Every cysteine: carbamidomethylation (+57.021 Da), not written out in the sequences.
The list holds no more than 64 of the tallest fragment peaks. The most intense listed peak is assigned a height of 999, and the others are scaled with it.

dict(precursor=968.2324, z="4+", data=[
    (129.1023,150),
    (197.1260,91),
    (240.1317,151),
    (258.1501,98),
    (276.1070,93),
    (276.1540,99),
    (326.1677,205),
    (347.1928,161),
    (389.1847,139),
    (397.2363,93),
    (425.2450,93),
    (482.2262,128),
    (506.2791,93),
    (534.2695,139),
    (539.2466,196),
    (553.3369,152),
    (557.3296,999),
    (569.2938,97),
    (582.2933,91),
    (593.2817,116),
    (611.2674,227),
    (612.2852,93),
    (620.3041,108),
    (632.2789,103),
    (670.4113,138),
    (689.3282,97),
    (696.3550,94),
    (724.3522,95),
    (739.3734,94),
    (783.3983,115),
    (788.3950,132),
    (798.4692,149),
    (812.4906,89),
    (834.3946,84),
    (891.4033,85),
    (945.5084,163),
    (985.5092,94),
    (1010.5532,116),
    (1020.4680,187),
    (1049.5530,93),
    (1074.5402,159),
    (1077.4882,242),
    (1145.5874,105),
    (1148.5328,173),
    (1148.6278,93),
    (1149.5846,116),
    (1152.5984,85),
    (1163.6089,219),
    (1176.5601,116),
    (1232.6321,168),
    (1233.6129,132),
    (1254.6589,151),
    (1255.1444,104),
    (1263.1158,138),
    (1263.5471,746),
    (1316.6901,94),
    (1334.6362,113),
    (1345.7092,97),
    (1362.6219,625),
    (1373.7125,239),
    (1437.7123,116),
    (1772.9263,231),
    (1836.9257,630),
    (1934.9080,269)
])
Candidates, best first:
  DAPLHLEDEQDVPVEVKPPASEEISAEM[+15.9949]QLPLAEK (good, 90%)
Mods: oxidation on M28 | Elemental formula: C168H269N41O61S | Monoisotopic mass: 3868.8928 Da | Precursor error: +2.0 ppm | Share of listed intensity explained: 50% | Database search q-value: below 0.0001
Labelled peaks: 129.1023 is y1-H2O, 276.1540 is y2, 347.1928 is y3, 389.1847 is int M[+15.9949]QL, 482.2262 is int PPASE, 534.2695 is b5, 553.3369 is int PVEVK, 557.3296 is y5, 611.2674 is int PPASEE, 632.2789 is b11 2+, 670.4113 is y6, 798.4692 is y7, 891.4033 is b8, 945.5084 is y8, 1010.5532 is y9-CH4SO, 1020.4680 is b9, 1074.5402 is y9, 1145.5874 is y10, 1148.5328 is b10, 1232.6321 is y11, 1254.6589 is y23 2+, 1263.1158 is b23 2+, 1263.5471 is b11, 1345.7092 is y12, 1362.6219 is b12

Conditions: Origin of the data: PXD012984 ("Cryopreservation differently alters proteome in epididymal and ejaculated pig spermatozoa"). The sample comes from Sus scrofa domesticus. The study compares the proteome of fresh and frozen-thawed boar spermatozoa taken from the cauda epididymis and from the ejaculate of the same boars, which differ in how well they survive freezing. Four sperm sources (fresh and frozen-thawed, epididymal and ejaculated) were quantified by SWATH with three technical replicates each. The protein sample was treated with trypsin for digestion. Acquired on TripleTOF 5600.